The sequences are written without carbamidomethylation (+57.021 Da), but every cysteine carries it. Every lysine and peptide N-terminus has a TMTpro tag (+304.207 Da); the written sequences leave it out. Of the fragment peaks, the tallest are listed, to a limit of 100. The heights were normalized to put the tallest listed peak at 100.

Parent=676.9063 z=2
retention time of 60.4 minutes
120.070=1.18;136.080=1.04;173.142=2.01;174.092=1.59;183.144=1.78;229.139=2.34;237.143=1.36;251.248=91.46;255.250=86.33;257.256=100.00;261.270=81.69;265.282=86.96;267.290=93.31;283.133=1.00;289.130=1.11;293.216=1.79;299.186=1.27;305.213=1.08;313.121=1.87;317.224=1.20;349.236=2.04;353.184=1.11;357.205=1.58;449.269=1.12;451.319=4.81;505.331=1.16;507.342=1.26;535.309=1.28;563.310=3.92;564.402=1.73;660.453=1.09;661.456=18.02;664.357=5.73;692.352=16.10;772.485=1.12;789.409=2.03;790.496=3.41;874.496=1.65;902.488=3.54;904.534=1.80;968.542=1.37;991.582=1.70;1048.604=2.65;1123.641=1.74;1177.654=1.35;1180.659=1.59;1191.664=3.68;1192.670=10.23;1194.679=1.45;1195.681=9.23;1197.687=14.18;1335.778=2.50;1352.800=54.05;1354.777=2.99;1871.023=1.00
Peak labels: y1 (451.32), y2 (564.40), y3 (661.46), y4 (790.50), y5 (904.53), y6 (991.58), b2 (449.27), b3 (563.31), b4 (692.35), b5 (789.41), b6 (902.49), y4-H2O (772.49), a3 (535.31), a4 (664.36), a6 (874.50), precursor (1352.80), whole tag (305.21)
Likeliest peptide: GSNEPLK
Assignment confidence: 90%
Next best: none in contention
PTMs: only the fixed ones
Mass error: +1.8 ppm
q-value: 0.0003
Observed mass: 1351.798 Da
Stretches of unproven order: none

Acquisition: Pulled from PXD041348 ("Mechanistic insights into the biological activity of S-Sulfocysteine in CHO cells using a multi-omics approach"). Organism(s): Cricetulus griseus. Recorded for this sample: run type: fraction series; strain: CHO-K1 GS; material: cells; extract: tryptic peptides, high pH reversed-phase fraction; fraction: fraction 2. The protease here was trypsin. Mass spectrometer: timsTOF Pro.